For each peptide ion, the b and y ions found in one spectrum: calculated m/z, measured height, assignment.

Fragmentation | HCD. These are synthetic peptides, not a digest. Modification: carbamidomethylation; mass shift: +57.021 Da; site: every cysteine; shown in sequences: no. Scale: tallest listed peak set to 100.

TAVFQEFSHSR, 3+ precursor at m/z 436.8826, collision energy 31
173.092 = 47% b2
175.119 = 100% y1
243.625 = 6% y4++
262.151 = 9% y2
317.159 = 5% y5++
381.680 = 3% y6++
399.210 = 14% y3
419.229 = 71% b4
445.709 = 12% y7++
486.242 = 21% y4
519.244 = 23% y8++
524.248 = 10% b9++
547.287 = 3% b5
568.778 = 7% y9++
633.310 = 20% y5
762.353 = 37% y6
823.398 = 1% b7
890.411 = 17% y7
1037.480 = 14% y8

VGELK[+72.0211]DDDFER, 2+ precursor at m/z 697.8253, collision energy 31
175.119 = 37% y1
286.140 = 48% b3
304.162 = 5% y2
399.224 = 11% b4
451.230 = 24% y3
498.717 = 10% y7++
555.259 = 8% y8++
566.257 = 22% y4
610.770 = 3% b10++
648.291 = 4% y10++
681.284 = 33% y5
714.367 = 3% b6
796.311 = 100% y6
829.394 = 7% b7
944.421 = 2% b8
996.427 = 70% y7
1109.511 = 32% y8
1220.532 = 2% b10
1238.554 = 4% y9
1295.575 = 17% y10

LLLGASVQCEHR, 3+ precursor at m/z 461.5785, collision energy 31
175.119 = 49% y1
227.175 = 97% b2
301.129 = 2% y4++
312.178 = 32% y2
340.259 = 1% b3
365.158 = 8% y5++
397.281 = 2% b4
414.693 = 15% y6++
441.220 = 12% y3
458.209 = 48% y7++
493.727 = 24% y8++
522.238 = 100% y9++
555.350 = 3% b6
578.780 = 98% y10++
601.251 = 51% y4
635.322 = 7% y11++
729.310 = 86% y5
828.378 = 30% y6
915.410 = 43% y7
986.447 = 10% y8
1043.469 = 29% y9

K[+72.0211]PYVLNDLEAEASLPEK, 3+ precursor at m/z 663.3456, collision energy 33
147.113 = 16% y1
276.155 = 7% y2
298.176 = 7% b2
373.208 = 100% y3
451.735 = 10% b7++
461.239 = 14% b3
486.292 = 12% y4
560.308 = 32% b4
572.798 = 3% b9++
573.324 = 20% y5
644.361 = 38% y6
673.392 = 19% b5
773.404 = 22% y7
787.435 = 11% b6
844.441 = 42% y8
902.462 = 87% b7
973.484 = 24% y9
1015.546 = 13% b8
1144.589 = 12% b9

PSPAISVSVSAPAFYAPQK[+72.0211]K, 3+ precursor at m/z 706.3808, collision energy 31
147.113 = 11% y1
185.092 = 12% b2
282.145 = 2% b3
286.674 = 9% y4++
322.192 = 2% y5++
347.229 = 21% y2
353.182 = 24% b4
403.724 = 1% y6++
466.266 = 36% b5
475.287 = 3% y3
477.258 = 4% y7++
512.777 = 2% y8++
553.298 = 18% b6
561.303 = 31% y9++
572.340 = 100% y4
596.822 = 1% y10++
643.377 = 42% y5
652.366 = 12% b7
733.388 = 4% y13++
739.398 = 10% b8
806.441 = 28% y6
838.467 = 3% b9
918.499 = 1% y17++
925.499 = 5% b10
953.509 = 25% y7
986.015 = 1% b19++
996.536 = 6% b11
1024.546 = 16% y8
1093.589 = 1% b12
1121.599 = 53% y9
1164.626 = 4% b13
1192.636 = 3% y10
1279.668 = 6% y11
1311.694 = 1% b14
1378.737 = 1% y12
1465.769 = 1% y13
1474.758 = 1% b15

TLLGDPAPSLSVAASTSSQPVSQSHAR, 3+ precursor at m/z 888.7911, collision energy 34
175.119 = 17% y1
215.139 = 79% b2
246.156 = 7% y2
328.223 = 12% b3
383.215 = 4% y3
385.245 = 4% b4
441.233 = 13% y8++
470.247 = 11% y4
500.271 = 14% b5
598.306 = 5% y5
668.361 = 7% b7
685.338 = 22% y6
686.334 = 10% y13++
784.406 = 6% y7
850.422 = 4% y17++
881.459 = 100% y8
999.006 = 20% y20++
1009.517 = 14% y9
1034.525 = 6% y21++
1052.562 = 3% b11
1083.051 = 19% y22++
1096.549 = 18% y10
1183.581 = 18% y11
1225.617 = 4% y25++
1284.629 = 19% y12
1371.661 = 27% y13
1442.698 = 26% y14
1513.735 = 29% y15
1612.804 = 7% y16
1699.836 = 15% y17
1997.005 = 4% y20